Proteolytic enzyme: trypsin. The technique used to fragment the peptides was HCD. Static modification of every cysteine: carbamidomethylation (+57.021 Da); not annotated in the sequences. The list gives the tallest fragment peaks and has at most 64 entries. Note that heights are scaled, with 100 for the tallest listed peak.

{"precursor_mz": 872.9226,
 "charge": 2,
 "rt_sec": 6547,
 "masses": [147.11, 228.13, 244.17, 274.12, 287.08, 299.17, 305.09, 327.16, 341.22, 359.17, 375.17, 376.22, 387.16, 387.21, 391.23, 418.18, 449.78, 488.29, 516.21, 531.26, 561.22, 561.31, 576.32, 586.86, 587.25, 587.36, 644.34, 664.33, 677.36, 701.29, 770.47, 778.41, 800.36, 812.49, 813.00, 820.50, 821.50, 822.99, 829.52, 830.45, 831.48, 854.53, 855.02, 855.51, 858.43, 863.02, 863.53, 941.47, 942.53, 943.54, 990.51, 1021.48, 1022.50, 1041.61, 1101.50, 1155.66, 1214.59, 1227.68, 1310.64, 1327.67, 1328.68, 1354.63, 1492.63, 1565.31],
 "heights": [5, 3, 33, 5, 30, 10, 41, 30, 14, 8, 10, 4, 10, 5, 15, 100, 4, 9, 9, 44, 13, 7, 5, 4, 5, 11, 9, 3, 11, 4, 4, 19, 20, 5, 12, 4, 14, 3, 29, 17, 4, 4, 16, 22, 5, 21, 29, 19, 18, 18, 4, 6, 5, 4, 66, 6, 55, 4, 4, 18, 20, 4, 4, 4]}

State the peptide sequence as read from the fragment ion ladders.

The precursor at m/z 872.9226 with charge 2+ has a neutral mass of 1743.831 Da.

Take water plus a proton (19.018) as the start and read the y series from the C-terminus:
y1 147.11: +128.09 = K
y2 244.17: +97.06 = P
y3 391.23: +147.06 = F
y5 576.32: +185.09 = a gap consistent with A + N, or G + Q
y6 677.36: +101.04 = T
y7 778.41: +101.05 = T
y8 941.47: +163.06 = Y
y9 1101.50: +160.03 = C(+57.02)
y10 1214.59: +113.09 = L/I
y11 1327.67: +113.08 = L/I
Spacing between the final y ion and MH+: 417.17 = residues left unassigned

b series read N-terminus first; origin at a proton (1.007):
b? 305.09: +304.08 = residues left unassigned
b? 418.18: +113.09 = L/I
b? 531.26: +113.08 = L/I
b? 644.34: +113.08 = L/I
b? 1354.63: +710.29 = residues left unassigned
Delta (MH+ - H2O - last b): 372.20 = residues left unassigned

These singly charged ions give only part of the sequence: [304.08 Da]LLLCYTT[185.09 Da]FPK. L stands for leucine or isoleucine, which have the same mass.

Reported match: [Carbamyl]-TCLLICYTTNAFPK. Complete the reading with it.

- [Carbamyl]-TC[Carbamidomethyl]: calculated 304.084, observed 304.08
- NA: calculated 185.080, observed 185.09
Whole peptide: calculated 1743.832 Da, measured 1743.831.

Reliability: near certain
Peak assignments: {"147.11": "y(1)", "244.17": "y(2)", "391.23": "y(3)", "576.32": "y(5)", "677.36": "y(6)", "778.41": "y(7)", "941.47": "y(8)", "1101.50": "y(9)", "1214.59": "y(10)", "1327.67": "y(11)", "664.33": "y(11)^2", "305.09": "b(2)", "418.18": "b(3)", "531.26": "b(4)", "644.34": "b(5)", "1354.63": "b(11)", "1310.64": "y(11)-NH3", "287.08": "b(2)-H2O", "274.12": "int(CL)", "387.21": "int(CLL)", "1328.68": "y(11) M+1"}